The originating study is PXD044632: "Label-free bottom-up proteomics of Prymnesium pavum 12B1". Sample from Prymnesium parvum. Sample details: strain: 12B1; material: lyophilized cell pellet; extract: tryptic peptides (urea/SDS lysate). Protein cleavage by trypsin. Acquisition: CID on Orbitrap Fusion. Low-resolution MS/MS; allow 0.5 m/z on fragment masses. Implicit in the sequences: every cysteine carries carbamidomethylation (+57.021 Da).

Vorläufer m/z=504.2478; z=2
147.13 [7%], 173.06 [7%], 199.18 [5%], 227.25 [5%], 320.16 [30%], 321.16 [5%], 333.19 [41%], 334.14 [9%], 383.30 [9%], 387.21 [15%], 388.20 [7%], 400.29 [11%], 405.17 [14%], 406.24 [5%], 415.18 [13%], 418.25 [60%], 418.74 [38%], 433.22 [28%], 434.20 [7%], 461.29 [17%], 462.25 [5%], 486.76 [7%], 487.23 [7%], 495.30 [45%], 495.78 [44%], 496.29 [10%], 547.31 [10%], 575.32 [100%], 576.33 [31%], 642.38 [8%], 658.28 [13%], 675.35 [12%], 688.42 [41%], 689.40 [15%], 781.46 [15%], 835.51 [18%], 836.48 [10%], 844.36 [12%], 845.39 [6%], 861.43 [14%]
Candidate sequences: {"GDFLNQWK": 0.99}
Modifications: none; Molecular formula: C47H66N12O13; Calculated mass: 1006.4872 Da; Matched intensity: 71%; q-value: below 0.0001; Observed mass: 1006.481 Da; Order taken from the database: G1-D2
Fragment matches:
- y1+, 147.13
- y2+, 333.19
- y3+, 461.29
- y4+, 575.32
- y5+, 688.42
- y6+, 835.51
- y6++, 418.25
- b2+, 173.06
- b3+, 320.16
- b4+, 433.22
- b5+, 547.31
- b6+, 675.35
- b7+, 861.43
- b4-H2O+, 415.18
- b6-NH3+, 658.28
- b7-NH3+, 844.36
- precursor-H2O++, 495.30
- b4+ iso1, 434.20
- y3+ iso1, 462.25
- y4+ iso1, 576.33
- y5+ iso1, 689.40
- y6+ iso1, 836.48
- b7-NH3+ iso1, 845.39